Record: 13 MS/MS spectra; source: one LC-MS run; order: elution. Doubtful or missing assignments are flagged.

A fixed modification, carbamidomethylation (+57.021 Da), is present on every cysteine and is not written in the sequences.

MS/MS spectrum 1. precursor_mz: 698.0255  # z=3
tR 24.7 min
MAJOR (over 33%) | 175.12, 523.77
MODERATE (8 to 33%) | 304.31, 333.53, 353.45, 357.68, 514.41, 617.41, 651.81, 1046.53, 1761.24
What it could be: unassigned

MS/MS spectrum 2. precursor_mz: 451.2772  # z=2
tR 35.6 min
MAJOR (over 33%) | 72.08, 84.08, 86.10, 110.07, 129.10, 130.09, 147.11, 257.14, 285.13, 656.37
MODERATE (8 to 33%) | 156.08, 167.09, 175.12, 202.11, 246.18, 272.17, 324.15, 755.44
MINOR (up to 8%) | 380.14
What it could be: unidentified

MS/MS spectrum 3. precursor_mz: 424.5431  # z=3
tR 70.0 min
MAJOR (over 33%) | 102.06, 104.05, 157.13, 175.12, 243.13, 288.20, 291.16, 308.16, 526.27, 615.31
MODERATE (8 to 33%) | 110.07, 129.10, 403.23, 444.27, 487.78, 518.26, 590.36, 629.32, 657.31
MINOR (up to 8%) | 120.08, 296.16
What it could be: {"ANRPSMPDDLR": "98%"}
Modified residues: none; Elemental formula: C51H86N18O18S; Bond coverage: 6 of 10; Order not shown by the fragments: A1-S5
Peaks accounted for: y1 at 175.12; y2 at 288.20; y3 at 403.23; y4 at 518.26; y5 at 615.31; y5 2+ at 308.16; b5 at 526.27; b6 at 657.31; a6 at 629.32; imm(M) at 104.05

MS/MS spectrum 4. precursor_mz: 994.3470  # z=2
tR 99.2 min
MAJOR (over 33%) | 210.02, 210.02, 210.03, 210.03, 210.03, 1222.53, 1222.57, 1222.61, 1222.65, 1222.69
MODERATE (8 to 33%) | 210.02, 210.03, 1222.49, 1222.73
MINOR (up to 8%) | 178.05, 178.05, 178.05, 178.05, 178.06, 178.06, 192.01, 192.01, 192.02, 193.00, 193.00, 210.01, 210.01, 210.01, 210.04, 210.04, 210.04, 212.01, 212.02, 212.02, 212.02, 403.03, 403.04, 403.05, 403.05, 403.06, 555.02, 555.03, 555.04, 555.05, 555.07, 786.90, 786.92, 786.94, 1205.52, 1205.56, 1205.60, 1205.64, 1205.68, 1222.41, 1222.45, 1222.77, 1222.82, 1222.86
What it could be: no reliable match

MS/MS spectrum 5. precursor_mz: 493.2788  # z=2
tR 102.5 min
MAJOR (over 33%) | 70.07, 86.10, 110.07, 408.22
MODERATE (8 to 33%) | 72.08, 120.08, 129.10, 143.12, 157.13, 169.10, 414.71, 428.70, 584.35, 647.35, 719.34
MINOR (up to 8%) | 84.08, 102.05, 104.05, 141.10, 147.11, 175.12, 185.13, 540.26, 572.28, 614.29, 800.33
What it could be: unknown

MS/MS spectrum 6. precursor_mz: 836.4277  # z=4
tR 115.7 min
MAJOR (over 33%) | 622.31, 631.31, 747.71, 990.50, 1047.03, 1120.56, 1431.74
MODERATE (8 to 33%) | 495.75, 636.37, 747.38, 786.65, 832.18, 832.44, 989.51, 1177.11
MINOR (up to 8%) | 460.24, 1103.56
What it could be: no confident match

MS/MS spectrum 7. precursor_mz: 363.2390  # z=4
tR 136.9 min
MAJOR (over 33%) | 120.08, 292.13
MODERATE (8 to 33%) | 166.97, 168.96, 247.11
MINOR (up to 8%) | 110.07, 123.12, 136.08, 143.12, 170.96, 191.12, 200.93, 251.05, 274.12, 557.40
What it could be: unassigned

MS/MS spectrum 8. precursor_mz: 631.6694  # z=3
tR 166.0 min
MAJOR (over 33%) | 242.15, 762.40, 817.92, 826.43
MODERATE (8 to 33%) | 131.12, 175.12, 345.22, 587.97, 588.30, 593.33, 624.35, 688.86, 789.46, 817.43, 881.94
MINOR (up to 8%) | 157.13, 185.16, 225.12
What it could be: {"LQQFENAVLAYRDAVR": "90%"}
Modified residues: none; Elemental formula: C84H133N25O25; Bond coverage: 6 of 15; Order not shown by the fragments: L1-Q2, N6-D13, A14-V15
Peaks accounted for: y1 at 175.12; y3 at 345.22; y11 2+ at 624.35; y12 2+ at 688.86; y13 2+ at 762.40; y14 2+ at 826.43; b2 at 242.15; y14-H2O 2+ at 817.43; y14-NH3 2+ at 817.92; y15-NH3 2+ at 881.94; b2-NH3 at 225.12

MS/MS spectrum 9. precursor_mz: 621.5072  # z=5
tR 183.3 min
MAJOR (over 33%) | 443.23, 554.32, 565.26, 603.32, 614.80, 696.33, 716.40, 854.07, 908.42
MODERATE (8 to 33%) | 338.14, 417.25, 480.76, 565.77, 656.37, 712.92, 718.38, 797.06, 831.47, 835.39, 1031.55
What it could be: {"ALPVYGDGQQIRDWLYVEDHCSGIRR": "60%"}
Peaks accounted for: y7 2+ at 443.23; y9 2+ at 565.26; y10 2+ at 614.80; y11 2+ at 696.33; y21 3+ at 854.07; y22 3+ at 908.42
Likely also present: AEHVLPAIEAILADNRK/3 at m/z 620.68, with b3 at 338.14; y3 at 417.25; y5 at 603.32; y6 at 716.40; b7 at 718.38; b8 at 831.47; b10 at 1031.55

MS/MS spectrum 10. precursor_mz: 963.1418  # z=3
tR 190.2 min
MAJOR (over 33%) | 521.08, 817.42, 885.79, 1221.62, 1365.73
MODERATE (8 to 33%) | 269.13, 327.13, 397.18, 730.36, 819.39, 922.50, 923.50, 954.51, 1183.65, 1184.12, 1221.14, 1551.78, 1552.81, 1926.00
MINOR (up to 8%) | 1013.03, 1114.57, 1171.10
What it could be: unknown

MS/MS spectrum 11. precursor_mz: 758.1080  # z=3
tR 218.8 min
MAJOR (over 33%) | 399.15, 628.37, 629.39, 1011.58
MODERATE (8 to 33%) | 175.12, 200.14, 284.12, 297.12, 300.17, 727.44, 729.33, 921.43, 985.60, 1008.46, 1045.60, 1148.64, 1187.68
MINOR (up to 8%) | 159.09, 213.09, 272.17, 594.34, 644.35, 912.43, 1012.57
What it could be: {"AKFIIVAGNAYLGNLVPELAAK": "90%"}
Modified residues: none; Elemental formula: C107H174N26O28; Bond coverage: 6 of 21; Order not shown by the fragments: A1-K2, F3-A10, G13-L15, P17-K22
Peaks accounted for: y6 at 628.37; y7 at 727.44; y10 at 1011.58; b2 at 200.14; b10 at 985.60; b11 at 1148.64

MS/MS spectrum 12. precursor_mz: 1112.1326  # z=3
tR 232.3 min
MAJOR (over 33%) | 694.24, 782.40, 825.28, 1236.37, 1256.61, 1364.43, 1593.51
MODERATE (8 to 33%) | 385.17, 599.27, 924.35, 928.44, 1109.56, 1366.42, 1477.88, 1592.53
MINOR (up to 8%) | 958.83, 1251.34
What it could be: unassigned

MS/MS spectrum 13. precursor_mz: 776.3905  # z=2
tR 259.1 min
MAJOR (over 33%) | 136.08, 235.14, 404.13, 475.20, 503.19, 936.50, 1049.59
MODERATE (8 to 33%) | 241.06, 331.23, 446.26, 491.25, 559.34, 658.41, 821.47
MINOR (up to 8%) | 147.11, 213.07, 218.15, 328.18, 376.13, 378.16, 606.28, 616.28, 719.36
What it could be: unidentified

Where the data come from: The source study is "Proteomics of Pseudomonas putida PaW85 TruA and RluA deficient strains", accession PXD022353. The sample under study is from Pseudomonas putida KT2440. Experimental condition: strain: PaW85 (KT2440 isogenic); material: whole cells; genotype: wild type; medium: M9 glucose + casamino acids; time: mid-log phase. Digestion of the proteins employed trypsin. MS/MS acquired on LTQ Orbitrap XL.